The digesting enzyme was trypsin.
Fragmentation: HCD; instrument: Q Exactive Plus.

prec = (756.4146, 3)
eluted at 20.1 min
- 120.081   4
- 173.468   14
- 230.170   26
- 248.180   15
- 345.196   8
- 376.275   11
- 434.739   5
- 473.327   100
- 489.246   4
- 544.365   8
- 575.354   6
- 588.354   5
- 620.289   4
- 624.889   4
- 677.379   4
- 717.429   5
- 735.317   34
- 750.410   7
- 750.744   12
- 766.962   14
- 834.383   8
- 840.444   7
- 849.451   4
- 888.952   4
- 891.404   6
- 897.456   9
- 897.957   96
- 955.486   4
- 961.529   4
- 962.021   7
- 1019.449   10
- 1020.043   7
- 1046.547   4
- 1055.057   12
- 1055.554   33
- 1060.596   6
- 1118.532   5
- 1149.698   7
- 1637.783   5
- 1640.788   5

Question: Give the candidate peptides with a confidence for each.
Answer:
1. [+229.1629]-DGSMDVGQVGFK[+229.1629]DPK[+229.1629] (99%)

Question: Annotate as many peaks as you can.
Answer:
- y2, 473.327
- b13²⁺, 897.957
- b5, 735.317
- whole tag, 230.170
- y10²⁺, 766.962
- prec-NH3³⁺, 750.744
- y1, 376.275
- b1, 345.196
- b6, 834.383
- b12²⁺, 840.444
- y14²⁺, 962.021
- y6, 1149.698
- prec-H2O³⁺, 750.410
- b7, 891.404
- y6²⁺, 575.354
- b9, 1118.532
- y3, 588.354
- y9²⁺, 717.429
- y7²⁺, 624.889
- imm. F, 120.081
- b4, 620.289
- b3, 489.246
- GFK[+229.1629]D internal, 677.379
- b13-H2O²⁺, 888.952

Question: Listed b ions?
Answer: b1, b3, b4, b5, b6, b7, b9, b12 and b13.